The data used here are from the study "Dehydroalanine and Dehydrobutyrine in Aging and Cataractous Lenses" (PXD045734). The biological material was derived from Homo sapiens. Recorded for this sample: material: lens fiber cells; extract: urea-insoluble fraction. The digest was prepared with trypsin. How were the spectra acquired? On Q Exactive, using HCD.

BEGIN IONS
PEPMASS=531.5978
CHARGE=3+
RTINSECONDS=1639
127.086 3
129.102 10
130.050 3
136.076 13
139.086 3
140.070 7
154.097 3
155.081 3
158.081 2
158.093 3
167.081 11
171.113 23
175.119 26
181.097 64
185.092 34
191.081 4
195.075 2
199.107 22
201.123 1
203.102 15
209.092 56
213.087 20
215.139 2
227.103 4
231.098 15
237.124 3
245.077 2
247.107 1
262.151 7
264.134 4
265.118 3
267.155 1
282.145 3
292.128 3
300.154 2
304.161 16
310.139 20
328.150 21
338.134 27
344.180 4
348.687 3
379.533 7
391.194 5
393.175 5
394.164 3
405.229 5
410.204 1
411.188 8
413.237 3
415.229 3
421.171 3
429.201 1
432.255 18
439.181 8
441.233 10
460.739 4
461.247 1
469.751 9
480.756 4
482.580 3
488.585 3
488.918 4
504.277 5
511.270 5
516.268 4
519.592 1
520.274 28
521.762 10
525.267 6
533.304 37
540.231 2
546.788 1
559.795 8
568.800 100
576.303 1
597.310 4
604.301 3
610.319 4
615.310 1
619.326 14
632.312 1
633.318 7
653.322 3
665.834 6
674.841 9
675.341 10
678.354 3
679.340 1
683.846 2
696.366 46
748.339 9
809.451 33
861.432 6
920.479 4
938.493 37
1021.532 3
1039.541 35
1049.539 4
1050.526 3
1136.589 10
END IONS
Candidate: EPETPTELYTKER, 0.99
Mods: none | Chemical formula: C69H109N17O26 | Calculated mass: 1591.7730 Da | Matched intensity: 68% | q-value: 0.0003 | Species: Homo sapiens | Observed mass: 1591.772 Da | Residues the ladder does not order: none
Fragment ions:
136.076: imm Y
158.093: y1-17
175.119: y1
199.107: a2
203.102: int(ET-28)
209.092: b2-18
213.087: int(ET-18)
227.103: b2
231.098: int(ET)
237.124: int(YT-28)
247.107: int(YT-18)
265.118: int(YT)
267.155: y4^2+
282.145: int(TPT-18)
300.154: int(TPT)
304.161: y2
328.150: a3
338.134: b3-18
344.180: int(TEL)
348.687: y5^2+
405.229: y6^2+
415.229: y3-17
432.255: y3
439.181: b4-18
441.233: int(PTEL)
469.751: y7^2+
488.585: y12^3+
488.918: y12^3+ isotope
511.270: y8-18^2+
520.274: y8^2+
533.304: y4
559.795: y9-18^2+
568.800: y9^2+
604.301: int(PTELY)
610.319: y10-18^2+
619.326: y10^2+
674.841: y11-18^2+
675.341: y11-18^2+ isotope
678.354: y5-18
679.340: y5-17
683.846: y11^2+
696.366: y5
809.451: y6
920.479: y7-18
938.493: y7
1021.532: y8-18
1039.541: y8
1136.589: y9